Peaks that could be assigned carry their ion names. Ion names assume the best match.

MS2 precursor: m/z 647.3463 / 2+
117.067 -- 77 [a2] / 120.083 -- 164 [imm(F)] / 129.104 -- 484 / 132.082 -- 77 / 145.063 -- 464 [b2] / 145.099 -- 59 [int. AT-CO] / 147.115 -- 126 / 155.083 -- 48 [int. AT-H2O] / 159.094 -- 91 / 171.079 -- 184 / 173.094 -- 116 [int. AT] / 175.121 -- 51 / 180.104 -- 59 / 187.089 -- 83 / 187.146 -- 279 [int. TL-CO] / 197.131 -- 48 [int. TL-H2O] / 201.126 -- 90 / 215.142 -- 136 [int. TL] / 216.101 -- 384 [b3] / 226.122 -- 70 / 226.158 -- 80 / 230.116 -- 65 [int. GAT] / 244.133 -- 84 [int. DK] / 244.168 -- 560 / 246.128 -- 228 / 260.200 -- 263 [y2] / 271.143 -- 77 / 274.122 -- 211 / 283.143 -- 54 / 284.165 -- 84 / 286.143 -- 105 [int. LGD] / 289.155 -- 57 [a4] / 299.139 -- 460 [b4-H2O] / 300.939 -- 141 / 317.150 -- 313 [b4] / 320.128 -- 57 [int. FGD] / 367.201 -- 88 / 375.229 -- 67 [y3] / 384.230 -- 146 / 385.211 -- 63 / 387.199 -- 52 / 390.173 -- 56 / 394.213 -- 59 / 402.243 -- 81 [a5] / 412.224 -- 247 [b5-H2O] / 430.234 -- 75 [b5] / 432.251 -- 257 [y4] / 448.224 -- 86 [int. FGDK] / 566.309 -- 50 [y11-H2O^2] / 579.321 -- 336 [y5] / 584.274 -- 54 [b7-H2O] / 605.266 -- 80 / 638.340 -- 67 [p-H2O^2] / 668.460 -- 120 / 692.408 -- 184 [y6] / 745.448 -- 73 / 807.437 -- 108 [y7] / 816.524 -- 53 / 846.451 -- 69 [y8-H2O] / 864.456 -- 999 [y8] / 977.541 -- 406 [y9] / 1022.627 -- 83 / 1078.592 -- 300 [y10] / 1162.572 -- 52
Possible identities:
#1 SGATLGDIFGDKL (very strong, 99%)
Elemental formula: C57H92N14O20; Mass error: +13.0 ppm; Intensity explained: 64%; Cleavages seen: 10 of 12; Organism: Leuconostoc gelidum; Precursor neutral mass: 1292.678 Da; Peptide ends: one end was not made by the enzyme; Order not shown by the fragments: S1-G2, K12-L13

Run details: Proteolysis: trypsin. Instrument = Q Exactive HF-X; fragmentation = HCD.